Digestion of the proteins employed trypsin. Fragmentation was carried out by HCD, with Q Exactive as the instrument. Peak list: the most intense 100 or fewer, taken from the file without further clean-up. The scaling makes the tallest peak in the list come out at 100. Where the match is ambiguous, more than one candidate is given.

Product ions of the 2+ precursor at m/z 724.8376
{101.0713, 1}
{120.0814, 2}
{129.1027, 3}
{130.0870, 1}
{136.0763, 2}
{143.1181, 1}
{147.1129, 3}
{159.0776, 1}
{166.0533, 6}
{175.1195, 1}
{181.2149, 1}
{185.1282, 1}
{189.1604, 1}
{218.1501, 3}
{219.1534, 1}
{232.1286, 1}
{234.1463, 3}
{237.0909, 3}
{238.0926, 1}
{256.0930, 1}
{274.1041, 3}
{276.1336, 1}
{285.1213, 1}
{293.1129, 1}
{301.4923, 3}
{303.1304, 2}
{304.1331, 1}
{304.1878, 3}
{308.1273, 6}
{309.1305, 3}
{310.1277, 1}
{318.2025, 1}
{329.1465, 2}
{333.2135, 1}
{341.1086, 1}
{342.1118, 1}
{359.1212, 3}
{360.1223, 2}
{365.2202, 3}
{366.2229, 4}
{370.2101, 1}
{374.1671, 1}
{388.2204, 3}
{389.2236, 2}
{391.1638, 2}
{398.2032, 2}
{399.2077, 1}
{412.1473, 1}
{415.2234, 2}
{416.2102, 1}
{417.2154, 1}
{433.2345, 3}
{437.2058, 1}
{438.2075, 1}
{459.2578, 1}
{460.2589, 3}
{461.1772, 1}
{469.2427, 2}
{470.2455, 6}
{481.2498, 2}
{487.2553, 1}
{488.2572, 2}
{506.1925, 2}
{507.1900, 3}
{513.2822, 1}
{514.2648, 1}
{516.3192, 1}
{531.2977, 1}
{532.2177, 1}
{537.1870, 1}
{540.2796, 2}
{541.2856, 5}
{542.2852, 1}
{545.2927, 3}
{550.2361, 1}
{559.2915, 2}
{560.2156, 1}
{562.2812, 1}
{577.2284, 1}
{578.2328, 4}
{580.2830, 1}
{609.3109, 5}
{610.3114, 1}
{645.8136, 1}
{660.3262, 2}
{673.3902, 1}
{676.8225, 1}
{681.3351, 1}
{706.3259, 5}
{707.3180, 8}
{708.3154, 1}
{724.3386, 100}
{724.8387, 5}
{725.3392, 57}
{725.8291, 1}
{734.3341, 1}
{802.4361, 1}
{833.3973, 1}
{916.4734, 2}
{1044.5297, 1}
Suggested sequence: GTDMQNEKPDVSK
Confidence in the match: probable, 90%
Molecular formula: C58H97N17O24S
Theoretical neutral mass: 1447.6613 Da
Mass error: -0.5 ppm
Intensity explained: 9%
Source protein: C-Jun-amino-terminal kinase-interacting protein 4 (SPAG9, A0A8V1AMS4)
Protein's organism: Gallus gallus
Observed mass: 1447.661 Da
Assigned peaks: Q immonium 101.07; y1-H2O 129.10; y1-NH3 130.09; y1 147.11; b2 159.08; y2 234.15; b3-H2O 256.09; b3 274.10; y3 333.21; y9-NH3^2+ 514.26; y5 545.29; y11^2+ 645.81; y6 673.39; p^2+ 724.84; y7 802.44; y8 916.47; y9 1044.53